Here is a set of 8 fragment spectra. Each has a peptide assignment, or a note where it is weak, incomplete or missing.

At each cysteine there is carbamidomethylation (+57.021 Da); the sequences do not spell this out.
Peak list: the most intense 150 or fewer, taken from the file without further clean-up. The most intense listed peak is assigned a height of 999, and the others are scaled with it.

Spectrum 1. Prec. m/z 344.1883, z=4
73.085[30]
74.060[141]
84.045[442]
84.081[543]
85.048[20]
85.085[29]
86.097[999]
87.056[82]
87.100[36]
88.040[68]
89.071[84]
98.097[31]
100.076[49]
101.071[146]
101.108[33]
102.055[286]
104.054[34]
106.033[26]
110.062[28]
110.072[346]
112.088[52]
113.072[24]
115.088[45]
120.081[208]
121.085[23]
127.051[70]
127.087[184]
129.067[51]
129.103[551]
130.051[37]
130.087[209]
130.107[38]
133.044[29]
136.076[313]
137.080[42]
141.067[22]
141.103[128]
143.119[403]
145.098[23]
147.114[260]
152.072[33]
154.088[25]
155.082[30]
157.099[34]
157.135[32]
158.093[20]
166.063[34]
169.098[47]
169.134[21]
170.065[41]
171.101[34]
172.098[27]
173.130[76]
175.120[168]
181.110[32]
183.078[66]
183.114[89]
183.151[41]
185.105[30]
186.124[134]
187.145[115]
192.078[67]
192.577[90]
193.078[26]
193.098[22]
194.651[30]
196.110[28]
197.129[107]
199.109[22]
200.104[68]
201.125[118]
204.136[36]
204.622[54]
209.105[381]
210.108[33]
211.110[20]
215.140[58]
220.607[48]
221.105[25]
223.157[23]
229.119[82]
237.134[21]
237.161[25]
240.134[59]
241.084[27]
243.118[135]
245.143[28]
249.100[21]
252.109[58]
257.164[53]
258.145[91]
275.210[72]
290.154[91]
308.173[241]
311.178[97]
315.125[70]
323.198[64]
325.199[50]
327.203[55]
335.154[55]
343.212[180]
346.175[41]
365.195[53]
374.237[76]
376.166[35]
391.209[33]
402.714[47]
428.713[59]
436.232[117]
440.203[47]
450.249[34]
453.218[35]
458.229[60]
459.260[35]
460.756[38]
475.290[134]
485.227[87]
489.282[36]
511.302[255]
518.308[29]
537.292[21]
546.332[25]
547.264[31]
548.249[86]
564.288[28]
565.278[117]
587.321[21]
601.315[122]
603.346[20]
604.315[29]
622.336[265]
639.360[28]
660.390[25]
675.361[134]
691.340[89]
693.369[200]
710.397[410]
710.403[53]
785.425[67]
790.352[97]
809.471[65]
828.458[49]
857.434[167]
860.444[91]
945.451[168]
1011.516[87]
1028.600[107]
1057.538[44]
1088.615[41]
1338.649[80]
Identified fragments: 147.114 y1; 74.060 y1(2+); 511.302 y4; 639.360 y5; 710.397 y6; 809.471 y7; 209.105 b2; 308.173 b3; 436.232 b4; 565.278 b5; 129.103 y1-18; 130.087 y1-17; 622.336 y5-17; 693.369 y6-17; 460.756 y8-18(2+); 547.264 b5-18; 548.249 b5-17; 181.110 a2; 365.195 int(HVQ); 84.045 Imm-E-18; 84.081 Imm-K-17; 86.097 Imm-L/I; 87.056 Imm-N; 101.071 Imm-Q; 101.108 Imm-K; 102.055 Imm-E; 110.072 Imm-H; 85.048 Imm-E-18 13C; 85.085 Imm-K-17 13C; 87.100 Imm-L/I 13C; 130.107 y1-18 13C; 210.108 b2 13C
Match: AHVQEVAQHNLK 0.99
Mods: none | Calculated mass: 1372.7211 Da | Species: Homo sapiens

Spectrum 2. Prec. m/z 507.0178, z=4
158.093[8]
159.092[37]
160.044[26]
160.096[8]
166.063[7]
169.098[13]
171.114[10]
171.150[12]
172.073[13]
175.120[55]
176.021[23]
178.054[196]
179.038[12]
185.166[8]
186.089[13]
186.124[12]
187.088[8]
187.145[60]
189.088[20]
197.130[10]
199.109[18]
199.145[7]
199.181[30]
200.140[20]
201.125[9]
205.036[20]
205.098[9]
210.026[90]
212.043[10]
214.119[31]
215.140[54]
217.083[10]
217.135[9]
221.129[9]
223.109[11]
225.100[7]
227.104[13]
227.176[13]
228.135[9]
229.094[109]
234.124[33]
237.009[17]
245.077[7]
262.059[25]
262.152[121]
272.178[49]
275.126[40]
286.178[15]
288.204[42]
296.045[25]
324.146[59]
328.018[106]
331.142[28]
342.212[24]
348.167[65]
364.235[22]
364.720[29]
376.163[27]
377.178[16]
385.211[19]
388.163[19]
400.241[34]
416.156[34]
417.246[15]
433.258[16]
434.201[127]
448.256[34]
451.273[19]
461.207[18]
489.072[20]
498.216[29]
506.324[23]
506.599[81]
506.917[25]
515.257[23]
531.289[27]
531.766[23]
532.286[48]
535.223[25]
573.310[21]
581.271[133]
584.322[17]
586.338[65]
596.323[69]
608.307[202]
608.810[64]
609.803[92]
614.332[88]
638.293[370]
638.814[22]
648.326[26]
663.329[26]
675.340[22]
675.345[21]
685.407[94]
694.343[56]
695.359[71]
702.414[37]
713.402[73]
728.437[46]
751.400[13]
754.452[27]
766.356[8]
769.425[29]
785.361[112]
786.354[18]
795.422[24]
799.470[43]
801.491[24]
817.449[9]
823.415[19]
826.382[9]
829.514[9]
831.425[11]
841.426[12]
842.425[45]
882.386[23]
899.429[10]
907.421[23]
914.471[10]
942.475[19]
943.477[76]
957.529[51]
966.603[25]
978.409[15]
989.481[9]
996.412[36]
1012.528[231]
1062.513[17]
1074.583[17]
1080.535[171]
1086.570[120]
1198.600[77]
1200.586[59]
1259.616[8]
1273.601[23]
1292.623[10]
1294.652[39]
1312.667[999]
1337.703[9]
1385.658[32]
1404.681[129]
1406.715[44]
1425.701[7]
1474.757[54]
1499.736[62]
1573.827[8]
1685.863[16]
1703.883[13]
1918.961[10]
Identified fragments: 175.120 y1; 573.310 y5; 957.529 y8; 1086.570 y9; 608.307 y10(2+); 1312.667 y11; 831.425 y14(2+); 227.176 b2; 364.235 b3; 451.273 b4; 614.332 b5; 713.402 b6; 158.093 y1-17; 1198.600 y10-17; 1294.652 y11-18; 648.326 y11-17(2+); 433.258 b4-18; 217.135 b4-18(2+); 596.323 b5-18; 199.181 a2; 586.338 a5; 685.407 a6; 388.163 int(HSY); 608.810 y10(2+) 13C
Match: ILHSYVPEEIRDGNQVR 0.99
Mods: none | Calculated mass: 2024.0439 Da | Species: Homo sapiens

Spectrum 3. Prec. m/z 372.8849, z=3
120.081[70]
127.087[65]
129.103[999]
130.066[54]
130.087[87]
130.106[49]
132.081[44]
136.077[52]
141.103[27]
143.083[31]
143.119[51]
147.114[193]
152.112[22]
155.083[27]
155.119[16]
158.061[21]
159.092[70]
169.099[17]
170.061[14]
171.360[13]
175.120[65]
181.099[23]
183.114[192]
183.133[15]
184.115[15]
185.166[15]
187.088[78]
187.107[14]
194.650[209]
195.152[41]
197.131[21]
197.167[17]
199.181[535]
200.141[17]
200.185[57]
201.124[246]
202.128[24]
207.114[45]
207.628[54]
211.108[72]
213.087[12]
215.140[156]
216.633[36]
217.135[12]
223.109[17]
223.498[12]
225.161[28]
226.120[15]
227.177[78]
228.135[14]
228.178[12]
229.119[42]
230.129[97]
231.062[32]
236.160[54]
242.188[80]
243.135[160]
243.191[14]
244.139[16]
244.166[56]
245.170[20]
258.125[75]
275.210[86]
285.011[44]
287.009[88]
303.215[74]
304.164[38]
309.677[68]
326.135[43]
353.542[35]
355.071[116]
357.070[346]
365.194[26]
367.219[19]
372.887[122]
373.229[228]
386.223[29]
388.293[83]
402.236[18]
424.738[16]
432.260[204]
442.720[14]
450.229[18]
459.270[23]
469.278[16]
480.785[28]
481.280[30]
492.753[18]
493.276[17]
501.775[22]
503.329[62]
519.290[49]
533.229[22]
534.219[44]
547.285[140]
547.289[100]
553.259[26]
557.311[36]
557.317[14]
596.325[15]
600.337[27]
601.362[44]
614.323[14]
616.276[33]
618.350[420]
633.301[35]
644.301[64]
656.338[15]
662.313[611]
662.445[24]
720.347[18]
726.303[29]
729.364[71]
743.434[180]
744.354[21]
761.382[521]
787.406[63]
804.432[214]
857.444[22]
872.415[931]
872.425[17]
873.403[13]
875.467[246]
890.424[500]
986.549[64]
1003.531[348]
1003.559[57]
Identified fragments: 147.114 y1; 303.215 y2; 152.112 y2(2+); 503.329 y4; 618.350 y5; 309.677 y5(2+); 804.432 y7; 875.467 y8; 242.188 b2; 614.323 b6; 129.103 y1-18; 130.087 y1-17; 600.337 y5-18; 787.406 y7-17; 857.444 y8-18; 225.161 b2-17; 481.280 b5-18; 372.887 prec(3+); 130.106 y1-18 13C; 243.191 b2 13C
Match: KIADADLSRK 0.95
Mods: none | Calculated mass: 1115.6299 Da | Species: Homo sapiens

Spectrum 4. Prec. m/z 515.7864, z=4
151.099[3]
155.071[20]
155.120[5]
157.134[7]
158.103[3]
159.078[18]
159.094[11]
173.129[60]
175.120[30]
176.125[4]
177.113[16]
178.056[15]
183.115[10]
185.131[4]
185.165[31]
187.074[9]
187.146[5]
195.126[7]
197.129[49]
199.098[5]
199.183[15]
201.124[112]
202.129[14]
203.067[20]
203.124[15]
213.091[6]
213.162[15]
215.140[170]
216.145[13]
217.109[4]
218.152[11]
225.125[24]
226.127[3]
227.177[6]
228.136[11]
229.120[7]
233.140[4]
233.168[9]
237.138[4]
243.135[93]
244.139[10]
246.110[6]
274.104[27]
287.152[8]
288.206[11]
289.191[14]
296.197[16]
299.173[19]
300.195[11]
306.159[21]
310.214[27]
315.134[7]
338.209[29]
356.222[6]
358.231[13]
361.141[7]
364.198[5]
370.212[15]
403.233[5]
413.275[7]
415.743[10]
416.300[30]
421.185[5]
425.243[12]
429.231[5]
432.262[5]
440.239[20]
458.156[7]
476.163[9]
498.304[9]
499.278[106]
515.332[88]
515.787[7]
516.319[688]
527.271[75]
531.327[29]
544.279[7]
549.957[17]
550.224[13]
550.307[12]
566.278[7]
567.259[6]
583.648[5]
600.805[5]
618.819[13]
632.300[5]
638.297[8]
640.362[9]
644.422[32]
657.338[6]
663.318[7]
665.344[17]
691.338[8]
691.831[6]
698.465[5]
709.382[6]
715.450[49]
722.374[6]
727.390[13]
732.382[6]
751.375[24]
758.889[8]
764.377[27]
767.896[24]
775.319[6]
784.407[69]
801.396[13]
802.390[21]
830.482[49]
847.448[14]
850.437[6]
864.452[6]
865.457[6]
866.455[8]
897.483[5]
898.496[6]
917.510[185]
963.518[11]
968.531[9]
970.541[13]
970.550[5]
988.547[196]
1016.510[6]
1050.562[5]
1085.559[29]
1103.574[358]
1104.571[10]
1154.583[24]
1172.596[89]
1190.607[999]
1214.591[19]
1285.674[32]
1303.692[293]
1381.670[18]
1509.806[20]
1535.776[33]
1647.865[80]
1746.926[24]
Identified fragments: 175.120 y1; 440.239 y4; 527.271 y5; 640.362 y6; 727.390 y7; 364.198 y7(2+); 243.135 y7(3+); 784.407 y8; 897.483 y9; 968.531 y10; 767.896 y16(2+); 1647.865 y17; 549.957 y17(3+); 1746.926 y18; 201.124 b2; 413.275 b4; 709.382 y7-18; 758.889 y16-18(2+); 865.457 y18-17(2+); 183.115 b2-18; 296.197 b3-18; 173.129 a2; 515.787 prec(4+); 176.125 y1 13C; 202.129 b2 13C
Match: ISLVLGGDHSLAIGSISGHAR 0.90
Mods: none | Calculated mass: 2059.1174 Da | Species: Homo sapiens

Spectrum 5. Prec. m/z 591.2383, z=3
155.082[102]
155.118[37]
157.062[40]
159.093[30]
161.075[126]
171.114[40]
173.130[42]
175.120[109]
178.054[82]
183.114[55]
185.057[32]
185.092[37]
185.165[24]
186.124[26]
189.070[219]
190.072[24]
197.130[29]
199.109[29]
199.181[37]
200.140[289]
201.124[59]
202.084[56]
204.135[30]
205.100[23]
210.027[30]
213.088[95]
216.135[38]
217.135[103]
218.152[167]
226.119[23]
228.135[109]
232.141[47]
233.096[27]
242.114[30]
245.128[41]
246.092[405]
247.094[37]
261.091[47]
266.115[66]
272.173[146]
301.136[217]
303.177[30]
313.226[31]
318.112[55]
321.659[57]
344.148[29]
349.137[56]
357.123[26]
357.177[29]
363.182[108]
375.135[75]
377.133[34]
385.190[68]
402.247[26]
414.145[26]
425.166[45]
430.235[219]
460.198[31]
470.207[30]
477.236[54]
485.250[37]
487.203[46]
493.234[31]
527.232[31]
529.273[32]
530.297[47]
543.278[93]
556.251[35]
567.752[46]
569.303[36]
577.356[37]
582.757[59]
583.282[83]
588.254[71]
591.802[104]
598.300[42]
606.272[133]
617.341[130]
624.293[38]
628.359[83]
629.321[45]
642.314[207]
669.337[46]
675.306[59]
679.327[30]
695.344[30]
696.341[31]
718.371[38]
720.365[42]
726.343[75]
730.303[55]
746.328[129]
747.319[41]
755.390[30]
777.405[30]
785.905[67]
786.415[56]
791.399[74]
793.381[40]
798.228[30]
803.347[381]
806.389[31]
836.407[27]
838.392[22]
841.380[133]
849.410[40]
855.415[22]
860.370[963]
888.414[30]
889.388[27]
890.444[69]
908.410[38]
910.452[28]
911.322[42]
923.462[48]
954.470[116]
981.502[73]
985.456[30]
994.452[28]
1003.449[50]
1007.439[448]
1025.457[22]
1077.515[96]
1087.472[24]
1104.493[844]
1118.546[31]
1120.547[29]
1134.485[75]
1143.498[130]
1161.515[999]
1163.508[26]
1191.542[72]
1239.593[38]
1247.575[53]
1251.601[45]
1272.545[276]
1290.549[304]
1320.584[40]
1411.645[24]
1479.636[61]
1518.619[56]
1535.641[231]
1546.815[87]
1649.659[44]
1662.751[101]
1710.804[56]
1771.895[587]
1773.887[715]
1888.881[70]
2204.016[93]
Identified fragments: none
Match: unassigned

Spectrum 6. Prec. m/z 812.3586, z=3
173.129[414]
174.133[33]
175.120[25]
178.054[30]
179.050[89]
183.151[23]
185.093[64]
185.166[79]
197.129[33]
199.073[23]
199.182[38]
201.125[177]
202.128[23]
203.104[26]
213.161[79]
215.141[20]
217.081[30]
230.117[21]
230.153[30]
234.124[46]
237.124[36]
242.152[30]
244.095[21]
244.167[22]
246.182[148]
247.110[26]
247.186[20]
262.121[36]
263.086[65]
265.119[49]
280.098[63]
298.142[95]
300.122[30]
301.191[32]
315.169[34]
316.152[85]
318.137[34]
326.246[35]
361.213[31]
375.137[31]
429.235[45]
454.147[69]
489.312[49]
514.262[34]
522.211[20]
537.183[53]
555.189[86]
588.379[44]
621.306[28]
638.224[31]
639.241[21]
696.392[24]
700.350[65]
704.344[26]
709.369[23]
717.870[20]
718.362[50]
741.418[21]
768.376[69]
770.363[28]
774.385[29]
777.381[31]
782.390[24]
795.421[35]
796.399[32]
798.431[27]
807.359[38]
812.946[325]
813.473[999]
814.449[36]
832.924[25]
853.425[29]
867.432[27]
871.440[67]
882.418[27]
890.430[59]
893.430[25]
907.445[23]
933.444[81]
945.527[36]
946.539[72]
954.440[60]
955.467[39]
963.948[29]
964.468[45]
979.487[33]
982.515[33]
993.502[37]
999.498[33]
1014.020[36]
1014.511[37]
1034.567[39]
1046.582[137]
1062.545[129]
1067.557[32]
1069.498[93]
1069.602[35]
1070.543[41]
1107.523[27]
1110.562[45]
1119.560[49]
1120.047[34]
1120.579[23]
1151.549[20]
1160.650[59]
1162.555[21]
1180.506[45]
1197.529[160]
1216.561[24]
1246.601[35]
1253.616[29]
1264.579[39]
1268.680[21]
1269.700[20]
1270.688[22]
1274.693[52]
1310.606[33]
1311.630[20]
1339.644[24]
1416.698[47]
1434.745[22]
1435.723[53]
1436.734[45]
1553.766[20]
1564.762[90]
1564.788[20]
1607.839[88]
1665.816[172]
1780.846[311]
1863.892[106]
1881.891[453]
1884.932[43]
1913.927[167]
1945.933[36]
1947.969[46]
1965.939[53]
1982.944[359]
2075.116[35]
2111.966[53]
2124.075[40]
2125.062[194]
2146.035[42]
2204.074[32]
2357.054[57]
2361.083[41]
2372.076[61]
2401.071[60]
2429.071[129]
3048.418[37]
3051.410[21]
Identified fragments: none
Match: no peptide assigned

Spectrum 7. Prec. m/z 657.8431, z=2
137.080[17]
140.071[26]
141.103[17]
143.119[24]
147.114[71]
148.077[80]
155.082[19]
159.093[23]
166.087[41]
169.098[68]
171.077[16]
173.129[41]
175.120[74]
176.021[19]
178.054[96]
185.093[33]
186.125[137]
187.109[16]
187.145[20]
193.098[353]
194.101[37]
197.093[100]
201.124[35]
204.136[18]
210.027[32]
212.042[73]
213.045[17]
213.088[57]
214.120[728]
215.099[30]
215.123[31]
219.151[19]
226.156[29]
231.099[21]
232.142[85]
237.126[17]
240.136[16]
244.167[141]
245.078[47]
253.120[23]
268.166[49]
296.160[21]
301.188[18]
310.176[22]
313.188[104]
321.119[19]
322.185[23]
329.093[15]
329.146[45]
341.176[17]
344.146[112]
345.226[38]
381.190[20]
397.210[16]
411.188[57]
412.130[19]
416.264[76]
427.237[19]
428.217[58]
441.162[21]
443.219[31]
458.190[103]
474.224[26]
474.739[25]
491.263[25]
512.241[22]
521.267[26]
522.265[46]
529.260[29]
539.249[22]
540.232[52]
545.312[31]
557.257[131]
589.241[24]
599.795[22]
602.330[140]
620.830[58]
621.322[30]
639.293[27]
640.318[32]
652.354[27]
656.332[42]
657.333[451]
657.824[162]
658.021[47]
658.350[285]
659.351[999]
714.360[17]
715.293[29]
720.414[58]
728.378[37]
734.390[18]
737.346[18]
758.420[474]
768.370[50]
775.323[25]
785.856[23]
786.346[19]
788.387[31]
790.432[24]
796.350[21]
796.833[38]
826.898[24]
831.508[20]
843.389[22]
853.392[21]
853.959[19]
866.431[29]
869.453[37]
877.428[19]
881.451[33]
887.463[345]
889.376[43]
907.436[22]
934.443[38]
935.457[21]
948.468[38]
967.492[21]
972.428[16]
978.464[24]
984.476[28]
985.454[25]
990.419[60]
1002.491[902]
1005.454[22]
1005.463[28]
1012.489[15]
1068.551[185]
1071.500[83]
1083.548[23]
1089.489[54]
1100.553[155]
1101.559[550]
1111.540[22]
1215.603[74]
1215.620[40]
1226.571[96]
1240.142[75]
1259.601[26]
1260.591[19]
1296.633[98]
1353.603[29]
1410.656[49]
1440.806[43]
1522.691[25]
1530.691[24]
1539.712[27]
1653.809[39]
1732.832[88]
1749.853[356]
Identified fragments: none
Match: not identified

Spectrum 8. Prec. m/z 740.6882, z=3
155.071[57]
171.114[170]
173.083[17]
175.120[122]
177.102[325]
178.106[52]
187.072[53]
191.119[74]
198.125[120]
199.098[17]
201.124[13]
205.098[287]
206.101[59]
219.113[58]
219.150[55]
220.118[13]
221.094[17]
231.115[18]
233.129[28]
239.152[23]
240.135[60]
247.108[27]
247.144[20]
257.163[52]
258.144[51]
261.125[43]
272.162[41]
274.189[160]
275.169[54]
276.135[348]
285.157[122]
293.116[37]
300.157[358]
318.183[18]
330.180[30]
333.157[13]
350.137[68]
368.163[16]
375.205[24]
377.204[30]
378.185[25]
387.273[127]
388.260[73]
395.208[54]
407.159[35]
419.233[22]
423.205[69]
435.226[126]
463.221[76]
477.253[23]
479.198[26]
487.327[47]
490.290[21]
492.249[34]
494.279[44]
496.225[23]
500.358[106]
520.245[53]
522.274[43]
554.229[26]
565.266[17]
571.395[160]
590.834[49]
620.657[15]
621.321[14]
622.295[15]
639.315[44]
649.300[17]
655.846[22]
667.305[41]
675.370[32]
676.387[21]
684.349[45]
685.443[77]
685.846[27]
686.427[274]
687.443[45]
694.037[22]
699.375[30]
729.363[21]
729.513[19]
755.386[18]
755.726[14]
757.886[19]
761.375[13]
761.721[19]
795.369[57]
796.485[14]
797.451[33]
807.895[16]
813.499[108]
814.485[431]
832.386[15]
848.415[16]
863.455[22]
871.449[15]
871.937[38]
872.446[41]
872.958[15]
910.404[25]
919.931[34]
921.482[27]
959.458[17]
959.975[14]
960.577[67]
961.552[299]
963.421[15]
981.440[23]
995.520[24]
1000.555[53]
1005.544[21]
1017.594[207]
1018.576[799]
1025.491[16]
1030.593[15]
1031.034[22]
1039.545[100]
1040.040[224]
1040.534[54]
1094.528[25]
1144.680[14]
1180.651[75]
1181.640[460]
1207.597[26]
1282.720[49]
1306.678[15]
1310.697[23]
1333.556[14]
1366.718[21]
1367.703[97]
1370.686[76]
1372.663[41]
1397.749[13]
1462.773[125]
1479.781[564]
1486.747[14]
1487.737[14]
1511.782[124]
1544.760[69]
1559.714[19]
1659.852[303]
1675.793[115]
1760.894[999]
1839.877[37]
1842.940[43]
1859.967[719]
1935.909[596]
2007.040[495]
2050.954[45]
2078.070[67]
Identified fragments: none
Match: no reliable match

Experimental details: The material is from Homo sapiens. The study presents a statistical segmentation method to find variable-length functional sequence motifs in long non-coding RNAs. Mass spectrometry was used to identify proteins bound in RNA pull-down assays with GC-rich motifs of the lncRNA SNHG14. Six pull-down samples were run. Proteolysis: trypsin. Instrument used: Orbitrap Exploris 480. Fragments with a clear isotope pattern were recalculated as singly charged ions.